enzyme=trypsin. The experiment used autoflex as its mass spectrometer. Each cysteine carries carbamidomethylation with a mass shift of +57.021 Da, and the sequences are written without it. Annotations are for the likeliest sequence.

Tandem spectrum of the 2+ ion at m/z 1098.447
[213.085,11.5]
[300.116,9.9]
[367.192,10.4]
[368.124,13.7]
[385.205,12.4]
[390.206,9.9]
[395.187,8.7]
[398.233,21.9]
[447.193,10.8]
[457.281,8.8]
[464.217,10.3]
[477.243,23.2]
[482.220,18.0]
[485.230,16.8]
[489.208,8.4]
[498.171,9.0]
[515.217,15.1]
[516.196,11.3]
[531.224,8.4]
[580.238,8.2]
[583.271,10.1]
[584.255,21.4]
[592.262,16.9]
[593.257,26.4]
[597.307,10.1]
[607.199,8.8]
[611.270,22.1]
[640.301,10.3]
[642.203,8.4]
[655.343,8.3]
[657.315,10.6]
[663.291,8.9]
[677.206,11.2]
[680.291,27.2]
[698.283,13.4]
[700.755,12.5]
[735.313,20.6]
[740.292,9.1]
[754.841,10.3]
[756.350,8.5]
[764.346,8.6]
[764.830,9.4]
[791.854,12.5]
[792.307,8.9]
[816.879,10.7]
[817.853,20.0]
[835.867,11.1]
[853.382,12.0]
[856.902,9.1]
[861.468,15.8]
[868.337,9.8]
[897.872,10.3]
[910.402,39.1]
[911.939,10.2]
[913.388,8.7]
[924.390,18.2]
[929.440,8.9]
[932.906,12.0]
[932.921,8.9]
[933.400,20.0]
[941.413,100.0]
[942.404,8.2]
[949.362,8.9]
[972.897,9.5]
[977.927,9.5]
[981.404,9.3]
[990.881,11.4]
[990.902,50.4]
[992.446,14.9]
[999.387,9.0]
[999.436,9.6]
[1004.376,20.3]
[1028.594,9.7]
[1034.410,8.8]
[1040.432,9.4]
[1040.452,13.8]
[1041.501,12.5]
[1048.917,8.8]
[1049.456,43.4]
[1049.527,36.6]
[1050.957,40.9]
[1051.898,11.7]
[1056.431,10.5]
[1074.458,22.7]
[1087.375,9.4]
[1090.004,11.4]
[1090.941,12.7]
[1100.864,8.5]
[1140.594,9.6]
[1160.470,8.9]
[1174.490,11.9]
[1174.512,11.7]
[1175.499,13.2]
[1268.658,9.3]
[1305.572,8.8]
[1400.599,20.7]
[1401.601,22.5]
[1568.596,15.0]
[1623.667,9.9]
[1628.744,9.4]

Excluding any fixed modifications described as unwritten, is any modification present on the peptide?
Yes, as follows: phosphorylation on S7.

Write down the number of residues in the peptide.
A total of 19 residues.

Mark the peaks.
- 390.206: y3 +QSR
- 477.243: y4 +S
- 592.262: y5 +D
- 853.382: y7 +NF
- 910.402: y8 +G
- 1174.512: y10 +TY
- 1400.599: y12 +PE
- 516.196: b5
- 1056.431: y9-NH3
- 735.313: y13-H3PO4(2+)
- 791.854: y14-H3PO4(2+)
- 941.413: y17-H3PO4(2+)
- 981.404: y17-H2O(2+)
- 611.270: b6-H2O
- 924.390: b9-H3PO4
- 1004.376: b9-H2O
- 1049.456: prec-H3PO4(2+)
- 368.124: SLS(ph) internal
- 1401.601: y12 M+1

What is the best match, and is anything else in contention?
* DTPDSLS(ph)PETYGNFDSQSR | near certain, 99%

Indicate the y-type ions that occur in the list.
y3, y4, y5, y7, y8, y10 and y12.

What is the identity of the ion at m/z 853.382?
The ion y7 gives the peak at m/z 853.382; it corresponds to the last 7 residues (NFDSQSR), charge 1+.